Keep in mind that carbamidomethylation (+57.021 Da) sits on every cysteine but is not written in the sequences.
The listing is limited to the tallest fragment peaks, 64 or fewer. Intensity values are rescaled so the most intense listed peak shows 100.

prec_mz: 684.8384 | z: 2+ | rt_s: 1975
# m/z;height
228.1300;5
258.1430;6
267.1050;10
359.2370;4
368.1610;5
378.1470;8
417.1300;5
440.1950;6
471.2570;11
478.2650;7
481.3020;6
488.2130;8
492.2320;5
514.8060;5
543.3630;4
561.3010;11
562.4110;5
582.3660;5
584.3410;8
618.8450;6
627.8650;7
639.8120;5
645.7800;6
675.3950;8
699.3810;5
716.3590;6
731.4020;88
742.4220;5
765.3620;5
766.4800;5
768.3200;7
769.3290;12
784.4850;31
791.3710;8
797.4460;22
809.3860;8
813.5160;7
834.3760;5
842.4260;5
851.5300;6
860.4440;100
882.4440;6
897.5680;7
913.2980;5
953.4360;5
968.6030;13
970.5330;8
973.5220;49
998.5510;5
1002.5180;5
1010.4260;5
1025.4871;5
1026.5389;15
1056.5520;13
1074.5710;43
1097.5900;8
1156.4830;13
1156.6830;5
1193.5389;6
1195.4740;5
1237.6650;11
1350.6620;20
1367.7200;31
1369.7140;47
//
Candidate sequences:
#1 MYTIEGISDLAR (almost certain)
Chemical formula: C59H97N15O20S; Share of listed intensity explained: 43%; Cleavages seen: 7 of 11; From protein: Uncharacterized protein (PDIGIT_LOCUS2445, A0A9W4U3W4); Protein positions: 222-233; Taxon: Periconia digitata; Precursor neutral mass: 1367.662 Da
Annotation:
359.2370 → y3
561.3010 → y5
731.4020 → y7
860.4440 → y8
973.5220 → y9
1074.5710 → y10
1237.6650 → y11
842.4260 → y8-H2O
478.2650 → y9-H2O(2+)
1056.5520 → y10-H2O
378.1470 → b3-H2O
368.1610 → a3
258.1430 → internal GIS

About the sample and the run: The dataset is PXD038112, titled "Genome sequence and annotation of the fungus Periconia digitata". This one is from Periconia digitata. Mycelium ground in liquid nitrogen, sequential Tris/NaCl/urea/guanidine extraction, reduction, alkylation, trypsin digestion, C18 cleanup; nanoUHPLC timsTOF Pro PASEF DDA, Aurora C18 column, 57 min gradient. Enzyme: trypsin. MS used: timsTOF Pro.